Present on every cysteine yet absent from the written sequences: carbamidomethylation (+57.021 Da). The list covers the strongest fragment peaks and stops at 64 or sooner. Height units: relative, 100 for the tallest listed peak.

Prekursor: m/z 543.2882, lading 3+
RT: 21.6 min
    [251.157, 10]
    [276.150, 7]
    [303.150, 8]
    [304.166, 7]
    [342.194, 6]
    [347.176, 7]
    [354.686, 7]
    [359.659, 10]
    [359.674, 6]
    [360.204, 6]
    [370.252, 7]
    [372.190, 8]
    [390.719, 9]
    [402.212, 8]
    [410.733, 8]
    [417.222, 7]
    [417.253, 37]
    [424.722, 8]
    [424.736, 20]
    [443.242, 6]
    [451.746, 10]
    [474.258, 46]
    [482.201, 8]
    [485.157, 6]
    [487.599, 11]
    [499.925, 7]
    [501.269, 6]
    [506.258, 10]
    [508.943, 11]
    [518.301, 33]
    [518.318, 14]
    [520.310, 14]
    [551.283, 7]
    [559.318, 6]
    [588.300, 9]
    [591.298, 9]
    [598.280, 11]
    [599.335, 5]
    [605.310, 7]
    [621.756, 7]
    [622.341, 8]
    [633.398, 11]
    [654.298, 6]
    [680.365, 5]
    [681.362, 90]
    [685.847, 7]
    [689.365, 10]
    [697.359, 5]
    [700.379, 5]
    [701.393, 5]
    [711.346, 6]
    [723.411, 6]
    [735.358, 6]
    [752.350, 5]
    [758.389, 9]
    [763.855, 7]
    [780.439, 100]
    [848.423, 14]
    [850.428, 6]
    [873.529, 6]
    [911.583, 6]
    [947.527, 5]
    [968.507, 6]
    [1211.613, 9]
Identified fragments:
251.157	b2
304.166	y2
360.204	b6^2+
372.190	int. KEN
390.719	y6^2+
417.253	y3
424.722	b7^2+
474.258	b8^2+
501.269	y4-17
518.301	y4
605.310	b5-17
622.341	b5
680.365	y11-18^2+
681.362	y5
689.365	y11^2+
701.393	b6-18
780.439	y6
1211.613	b10
ID: LHKENPEVYTIER - 0.99
Chemical formula: C72H114N20O23
Precursor mass error: +3.8 ppm
Intensity explained: 53%
Backbone bonds with an ion: 8 of 12
Residues whose order the peaks leave open: L1-H2, K3-N5, E12-R13

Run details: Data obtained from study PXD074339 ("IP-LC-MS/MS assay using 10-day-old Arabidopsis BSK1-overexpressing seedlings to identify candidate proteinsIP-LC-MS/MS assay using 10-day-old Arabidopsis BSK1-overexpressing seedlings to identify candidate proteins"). Source species: Arabidopsis thaliana. Sample conditions: material: seedlings; time: 10 days; extract: anti-GFP immunoprecipitation. Protein digestion was performed with trypsin. MS2 spectra: CID, acquired on timsTOF Pro.